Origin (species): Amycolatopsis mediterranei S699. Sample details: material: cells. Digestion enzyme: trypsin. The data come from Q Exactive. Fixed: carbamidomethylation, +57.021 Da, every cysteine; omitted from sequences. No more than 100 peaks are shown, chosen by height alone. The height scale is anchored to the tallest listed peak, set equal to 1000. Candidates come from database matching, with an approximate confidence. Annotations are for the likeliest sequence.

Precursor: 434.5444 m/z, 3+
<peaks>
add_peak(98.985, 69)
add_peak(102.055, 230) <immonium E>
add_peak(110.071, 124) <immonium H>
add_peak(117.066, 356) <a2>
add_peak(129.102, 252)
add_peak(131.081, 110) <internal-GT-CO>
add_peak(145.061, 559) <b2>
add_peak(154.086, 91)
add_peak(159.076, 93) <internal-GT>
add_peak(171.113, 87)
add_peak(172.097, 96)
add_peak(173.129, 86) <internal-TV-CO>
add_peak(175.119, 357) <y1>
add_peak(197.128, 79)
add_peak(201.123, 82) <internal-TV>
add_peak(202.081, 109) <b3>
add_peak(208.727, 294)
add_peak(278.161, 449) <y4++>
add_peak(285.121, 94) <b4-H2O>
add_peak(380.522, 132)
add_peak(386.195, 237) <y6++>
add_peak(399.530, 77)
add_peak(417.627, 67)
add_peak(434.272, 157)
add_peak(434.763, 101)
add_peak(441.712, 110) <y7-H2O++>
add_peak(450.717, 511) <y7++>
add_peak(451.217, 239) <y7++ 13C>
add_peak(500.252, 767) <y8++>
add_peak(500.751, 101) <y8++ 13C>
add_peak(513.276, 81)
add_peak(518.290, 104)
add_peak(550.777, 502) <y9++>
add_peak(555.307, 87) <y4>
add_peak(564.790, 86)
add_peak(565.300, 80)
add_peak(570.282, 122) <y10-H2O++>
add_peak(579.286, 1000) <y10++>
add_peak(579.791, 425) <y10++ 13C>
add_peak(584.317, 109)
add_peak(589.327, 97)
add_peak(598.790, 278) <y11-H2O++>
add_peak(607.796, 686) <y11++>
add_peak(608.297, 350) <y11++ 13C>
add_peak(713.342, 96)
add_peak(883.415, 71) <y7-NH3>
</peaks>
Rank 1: SGGTVETDSHRR
Match probability: 99%
Error: -0.5 ppm
Intensity explained: 79%
Bond coverage: 8 of 11
Species: Amycolatopsis mediterranei
Neutral mass: 1300.611 Da